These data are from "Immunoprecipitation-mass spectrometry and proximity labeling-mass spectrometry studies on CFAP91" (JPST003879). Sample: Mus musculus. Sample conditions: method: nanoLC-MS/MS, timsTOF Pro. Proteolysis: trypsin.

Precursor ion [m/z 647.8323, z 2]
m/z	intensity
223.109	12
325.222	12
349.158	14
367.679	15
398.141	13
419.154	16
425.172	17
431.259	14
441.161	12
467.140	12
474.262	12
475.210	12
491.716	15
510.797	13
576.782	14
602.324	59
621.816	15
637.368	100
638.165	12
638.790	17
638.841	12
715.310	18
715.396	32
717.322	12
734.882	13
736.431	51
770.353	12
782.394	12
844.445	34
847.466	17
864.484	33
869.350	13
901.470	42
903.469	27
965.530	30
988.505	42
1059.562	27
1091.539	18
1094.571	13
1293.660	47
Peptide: EAETQVTYVVR [confident, 99%]
Mods: none
Theoretical neutral mass: 1293.6565 Da
Mass error: -5.0 ppm
Share of listed intensity explained: 15%
Backbone bonds with an ion: 4 of 10
From protein: A disintegrin and metallopeptidase domain 3 (Adam3, F8VQ03)
Residues: 43-53
Protein's organism: Mus musculus
Precursor neutral mass: 1293.650 Da
Order taken from the database: E1-A2, V6-R11
Peak assignments: 736.431 = y6 | 864.484 = y7 | 965.530 = y8 | 1094.571 = y9 | 474.262 = y8-H2O++